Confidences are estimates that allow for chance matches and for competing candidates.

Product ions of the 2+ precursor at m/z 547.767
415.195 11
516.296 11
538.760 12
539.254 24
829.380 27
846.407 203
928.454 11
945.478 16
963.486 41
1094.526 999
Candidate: RERTSTDVM (0.90)
Mods: none; Formula: C42H75N15O17S; Bonds covered: 2 of 8; Protein match: Schlafen family member 5 (SLFN5, Q08AF3); Taxon: Homo sapiens; Neutral mass: 1093.519 Da; Order not fixed by the main ion series: R1-D7
Explained peaks: 415.20: b7-NH3(2+) | 538.76: p-H2O(2+) | 539.25: p-NH3(2+) | 829.38: b7-NH3 | 846.41: b7 | 928.45: b8-NH3 | 945.48: b8 | 1094.53: p

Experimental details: The sample was prepared from Homo sapiens. Sample details: material: primary tumor tissue (large intestine); clinical group: colorectal adenocarcinoma; extract: HLA class I peptides (W6/32 immunoprecipitation). The workflow contained no protease digestion step. Run on Orbitrap Ascend.